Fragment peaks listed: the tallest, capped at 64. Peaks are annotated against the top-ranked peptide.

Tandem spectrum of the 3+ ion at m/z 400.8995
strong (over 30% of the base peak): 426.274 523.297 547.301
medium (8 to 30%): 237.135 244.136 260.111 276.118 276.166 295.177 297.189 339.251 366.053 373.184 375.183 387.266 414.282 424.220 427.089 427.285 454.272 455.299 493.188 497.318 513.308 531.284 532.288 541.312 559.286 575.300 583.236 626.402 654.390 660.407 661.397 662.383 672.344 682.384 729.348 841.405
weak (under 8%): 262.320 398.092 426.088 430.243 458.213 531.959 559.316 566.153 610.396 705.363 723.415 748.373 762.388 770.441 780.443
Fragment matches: 387.27 y3 +VLR, 547.30 y4 +C[Carbamidomethyl], 244.14 b2 +SR, 454.27 b4 +PL, 541.31 b5 +S, 654.39 b6 +I, 523.30 b5-H2O, 513.31 a5
ID: SRPLSIC[Carbamidomethyl]VLR (firm)
Error: -3.5 ppm
Intensity explained: 31%
Backbone bonds with an ion: 5 of 9
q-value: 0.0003
Residues whose order the peaks leave open: S1-R2, P3-L4, V8-R10

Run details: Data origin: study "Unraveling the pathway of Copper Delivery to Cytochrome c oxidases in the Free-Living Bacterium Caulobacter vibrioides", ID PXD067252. organism=Caulobacter vibrioides NA1000. The sample: strain: NA1000; material: whole cells. Digest: trypsin. For these measurements the instrument was timsTOF Pro.